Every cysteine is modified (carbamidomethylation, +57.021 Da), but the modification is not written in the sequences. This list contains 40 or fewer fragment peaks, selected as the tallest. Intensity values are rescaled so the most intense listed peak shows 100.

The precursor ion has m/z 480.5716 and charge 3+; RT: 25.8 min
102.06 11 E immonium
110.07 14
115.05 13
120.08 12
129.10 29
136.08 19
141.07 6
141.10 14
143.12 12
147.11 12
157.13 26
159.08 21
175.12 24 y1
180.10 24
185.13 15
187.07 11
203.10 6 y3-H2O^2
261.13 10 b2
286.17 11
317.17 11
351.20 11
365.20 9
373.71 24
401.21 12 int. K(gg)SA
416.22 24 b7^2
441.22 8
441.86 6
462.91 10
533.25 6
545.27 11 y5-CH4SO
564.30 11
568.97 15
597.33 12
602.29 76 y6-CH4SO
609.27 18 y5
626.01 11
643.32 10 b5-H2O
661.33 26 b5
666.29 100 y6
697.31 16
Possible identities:
  LM(ox)K(gg)SAIGEGM(ox)TR - 90%
Calculated mass: 1438.6908 Da
Mass error: +1.5 ppm
Backbone bonds with an ion: 5 of 11
Neutral mass: 1438.693 Da

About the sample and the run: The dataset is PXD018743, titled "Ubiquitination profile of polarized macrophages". Sample from Mus musculus. Recorded for this sample: material: macrophages; treatment: interleukin-4; extract: K-ε-GG ubiquitin remnant peptide enrichment. Proteins were digested with trypsin. Instrument and fragmentation method: Q Exactive, HCD.